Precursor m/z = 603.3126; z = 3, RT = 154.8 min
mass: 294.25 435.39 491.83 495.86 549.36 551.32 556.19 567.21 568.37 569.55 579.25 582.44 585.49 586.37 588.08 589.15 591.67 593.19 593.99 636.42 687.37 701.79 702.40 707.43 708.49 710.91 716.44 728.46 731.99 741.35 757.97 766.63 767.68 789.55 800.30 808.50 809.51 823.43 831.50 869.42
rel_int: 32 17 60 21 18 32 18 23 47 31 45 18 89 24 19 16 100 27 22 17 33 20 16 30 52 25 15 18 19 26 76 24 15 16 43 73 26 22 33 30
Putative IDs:
#1 SGNEDLALSLTQWVFK	fairly confident
Modified residues: none; Calculated monoisotopic mass: 1806.9152 Da; Mass error: +0.4 ppm; Explained intensity: 52%; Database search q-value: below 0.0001
Annotated peaks: 294.25 [y2]; 435.39 [b9-H2O^2+]; 491.83 [b10-H2O^2+]; 495.86 [y8-H2O^2+]; 551.32 [b11^2+]; 579.25 [y4]; 588.08 [y10-H2O^2+]; 687.37 [b7]; 707.43 [y5]; 708.49 [b13^2+]; 710.91 [y12^2+]; 757.97 [b14^2+]; 766.63 [y13-H2O^2+]; 800.30 [b8]; 808.50 [y6]; 809.51 [y6 isotope]; 831.50 [b15^2+]; 869.42 [b9-H2O]

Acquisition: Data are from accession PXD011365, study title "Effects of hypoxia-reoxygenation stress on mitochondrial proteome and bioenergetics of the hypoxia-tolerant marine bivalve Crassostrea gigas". Biological source: Magallana gigas. The sample: material: gill mitochondria; extract: phosphoprotein-enriched mitochondrial proteins. Protein digestion was performed with trypsin. Fragmentation = CID. Fragment masses are of low resolution, good to about 0.5 m/z.